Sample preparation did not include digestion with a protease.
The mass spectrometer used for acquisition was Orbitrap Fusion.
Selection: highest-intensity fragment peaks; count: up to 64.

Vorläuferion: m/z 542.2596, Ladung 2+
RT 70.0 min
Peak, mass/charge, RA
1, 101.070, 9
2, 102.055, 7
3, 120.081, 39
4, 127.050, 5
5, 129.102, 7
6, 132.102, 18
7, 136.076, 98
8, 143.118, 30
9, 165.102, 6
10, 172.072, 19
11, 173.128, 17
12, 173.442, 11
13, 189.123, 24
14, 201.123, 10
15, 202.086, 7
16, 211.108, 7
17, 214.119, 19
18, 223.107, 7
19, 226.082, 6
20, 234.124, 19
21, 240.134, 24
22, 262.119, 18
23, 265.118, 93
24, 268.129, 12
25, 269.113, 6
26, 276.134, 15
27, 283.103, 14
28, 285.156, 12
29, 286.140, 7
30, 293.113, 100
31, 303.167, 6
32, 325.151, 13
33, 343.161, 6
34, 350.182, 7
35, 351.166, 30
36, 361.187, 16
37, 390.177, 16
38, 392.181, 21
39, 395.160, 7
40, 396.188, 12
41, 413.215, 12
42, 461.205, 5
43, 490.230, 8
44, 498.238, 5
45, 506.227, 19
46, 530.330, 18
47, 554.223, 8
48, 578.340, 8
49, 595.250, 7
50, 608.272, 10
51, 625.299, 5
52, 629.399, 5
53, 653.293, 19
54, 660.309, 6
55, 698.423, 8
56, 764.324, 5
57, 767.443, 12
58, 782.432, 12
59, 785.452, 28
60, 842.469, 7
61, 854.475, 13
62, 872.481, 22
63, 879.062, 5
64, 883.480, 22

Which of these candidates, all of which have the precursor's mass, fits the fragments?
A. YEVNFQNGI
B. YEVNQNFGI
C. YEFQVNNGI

The answer is YEVNFQNGI, option A.

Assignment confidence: 99%
Matched peaks: 101.070 -> immonium Q | 102.055 -> immonium E | 120.081 -> immonium F | 132.102 -> y1 | 136.076 -> immonium Y | 172.072 -> NG internal | 189.123 -> y2 | 214.119 -> VN internal | 234.124 -> NF-CO internal | 262.119 -> NF internal | 265.118 -> a2 | 276.134 -> FQ internal | 285.156 -> y3-H2O | 286.140 -> y3-NH3 | 293.113 -> b2 | 303.167 -> y3 | 325.151 -> EVN-H2O internal | 343.161 -> EVN internal | 361.187 -> VNF internal | 390.177 -> NFQ internal | 392.181 -> b3 | 413.215 -> y4-H2O | 490.230 -> EVNF internal | 506.227 -> b4 | 625.299 -> a5 | 653.293 -> b5 | 764.324 -> b6-NH3